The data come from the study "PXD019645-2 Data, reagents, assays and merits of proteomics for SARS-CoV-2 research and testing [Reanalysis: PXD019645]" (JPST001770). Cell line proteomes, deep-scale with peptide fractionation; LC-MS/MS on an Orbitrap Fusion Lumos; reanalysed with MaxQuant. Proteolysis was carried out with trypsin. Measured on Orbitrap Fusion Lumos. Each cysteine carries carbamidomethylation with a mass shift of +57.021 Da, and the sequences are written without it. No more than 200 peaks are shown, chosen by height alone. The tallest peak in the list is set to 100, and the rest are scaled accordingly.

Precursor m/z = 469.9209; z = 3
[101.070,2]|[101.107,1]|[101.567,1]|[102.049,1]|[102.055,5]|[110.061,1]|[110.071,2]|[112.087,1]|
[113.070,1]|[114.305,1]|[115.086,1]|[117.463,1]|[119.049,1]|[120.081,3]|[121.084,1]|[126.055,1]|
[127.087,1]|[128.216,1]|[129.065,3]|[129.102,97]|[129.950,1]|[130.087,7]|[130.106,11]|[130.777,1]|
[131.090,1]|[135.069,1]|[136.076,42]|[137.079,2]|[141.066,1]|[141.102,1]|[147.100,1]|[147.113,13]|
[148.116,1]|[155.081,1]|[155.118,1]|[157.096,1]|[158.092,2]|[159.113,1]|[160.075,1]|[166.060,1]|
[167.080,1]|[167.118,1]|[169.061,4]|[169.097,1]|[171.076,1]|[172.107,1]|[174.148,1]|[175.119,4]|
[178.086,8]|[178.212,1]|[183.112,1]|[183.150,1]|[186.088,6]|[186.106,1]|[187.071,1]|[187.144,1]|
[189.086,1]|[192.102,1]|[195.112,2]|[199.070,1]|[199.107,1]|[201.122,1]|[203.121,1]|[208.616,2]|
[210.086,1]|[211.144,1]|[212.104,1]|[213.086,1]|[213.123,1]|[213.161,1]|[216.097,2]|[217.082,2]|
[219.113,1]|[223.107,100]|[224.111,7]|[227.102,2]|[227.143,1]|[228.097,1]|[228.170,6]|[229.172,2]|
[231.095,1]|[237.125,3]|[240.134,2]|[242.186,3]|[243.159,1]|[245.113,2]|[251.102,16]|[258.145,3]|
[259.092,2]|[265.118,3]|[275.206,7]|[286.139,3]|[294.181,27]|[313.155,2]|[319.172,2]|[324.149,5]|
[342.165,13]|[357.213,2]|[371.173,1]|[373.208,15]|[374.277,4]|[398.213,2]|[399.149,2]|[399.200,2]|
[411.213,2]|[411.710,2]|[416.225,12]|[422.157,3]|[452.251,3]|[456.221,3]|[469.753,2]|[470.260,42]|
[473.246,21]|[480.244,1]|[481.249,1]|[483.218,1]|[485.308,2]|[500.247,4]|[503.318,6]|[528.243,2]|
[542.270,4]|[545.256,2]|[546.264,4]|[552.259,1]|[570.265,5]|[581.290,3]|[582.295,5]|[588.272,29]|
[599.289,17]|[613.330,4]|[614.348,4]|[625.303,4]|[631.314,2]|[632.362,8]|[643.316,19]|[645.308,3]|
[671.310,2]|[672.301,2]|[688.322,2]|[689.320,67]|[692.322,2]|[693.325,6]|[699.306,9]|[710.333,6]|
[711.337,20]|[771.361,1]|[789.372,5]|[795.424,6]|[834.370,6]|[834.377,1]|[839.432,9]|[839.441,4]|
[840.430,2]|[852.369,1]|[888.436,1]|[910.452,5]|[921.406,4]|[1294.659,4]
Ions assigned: y1 +K = 147.113 | y2 +K = 275.206 | y3 +V = 374.277 | y4 +E = 503.318 | y5 +E = 632.362 | y6 +Y = 795.424 | y6(2+) = 398.213 | y7 +D = 910.452 | y11 = 1294.659 | b2 +LK = 242.186 | b6 = 613.330 | y1-H2O = 129.102 | y1-NH3 = 130.087 | y4-H2O = 485.308 | y4-H2O(2+) = 243.159 | y5-H2O = 614.348 | y9-H2O(2+) = 546.264 | b3-H2O(2+) = 141.102 | imm. Q = 101.070 | imm. K = 101.107 | imm. E = 102.055 | imm. Y = 136.076 | y1-H2O+i = 130.106 | y1-NH3+i = 131.090 | imm. Y+i = 137.079 | y1+i = 148.116
Hits:
1) LKGQADYEEVKK (prob. 0.99)
Formula: C62H102N16O21; Error: +0.2 ppm; Explained intensity: 27%; Bond coverage: 9 of 11; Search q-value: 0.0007; Observed mass: 1406.741 Da; Stretches of unproven order: G3-A5